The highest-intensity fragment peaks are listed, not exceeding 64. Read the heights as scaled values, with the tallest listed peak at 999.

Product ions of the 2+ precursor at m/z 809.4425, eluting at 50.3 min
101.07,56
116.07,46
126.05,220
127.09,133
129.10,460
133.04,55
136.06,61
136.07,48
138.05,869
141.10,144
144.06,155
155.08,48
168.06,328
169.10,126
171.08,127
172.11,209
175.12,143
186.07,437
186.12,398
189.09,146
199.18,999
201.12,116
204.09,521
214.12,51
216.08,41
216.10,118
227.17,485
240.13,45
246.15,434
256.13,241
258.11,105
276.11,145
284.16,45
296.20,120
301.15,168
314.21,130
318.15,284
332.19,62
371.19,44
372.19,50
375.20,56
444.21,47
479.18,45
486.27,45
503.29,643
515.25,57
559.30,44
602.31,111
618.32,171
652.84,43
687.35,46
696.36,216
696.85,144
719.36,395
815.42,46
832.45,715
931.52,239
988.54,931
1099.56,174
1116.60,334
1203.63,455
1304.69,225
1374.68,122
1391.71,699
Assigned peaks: y1 at 175.12 | y2 at 246.15 | y3 at 375.20 | y4 at 503.29 | y5 at 618.32 | y6 at 719.36 | y7 at 832.45 | y8 at 931.52 | y9 at 988.54 | y10 at 1116.60 | y11 at 1203.63 | y11(2+) at 602.31 | y12(2+) at 652.84 | y13 at 1391.71 | y13(2+) at 696.36 | b2 at 227.17 | b3 at 314.21 | y4-17 at 486.27 | y7-17 at 815.42 | y13-17 at 1374.68 | y13-18(2+) at 687.35 | b3-18 at 296.20 | a2 at 199.18 | int(ST-18) at 171.08 | int(ST) at 189.09 | int(IS) at 201.12 | int(SQ) at 216.10 | int(SQGV) at 372.19 | int(DKEA) at 444.21 | imm. Q at 101.07
First choice: IISTSQGVLTDKEAR (prob. 0.99)
Molecular formula: C68H120N20O25; Precursor error: -1.8 ppm; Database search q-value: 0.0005; From protein: Small ribosomal subunit protein uS8 (rpsH, P12879); Position in protein: 105-119

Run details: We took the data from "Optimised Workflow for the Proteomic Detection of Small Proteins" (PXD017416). The sample is from Bacillus subtilis subsp. subtilis str. 168. Conditions of this sample: strain: 168 trp+; material: cells (intracellular proteins); extract: Lys-C digest; method: Q Exactive, HCD. Fragmentation technique: HCD.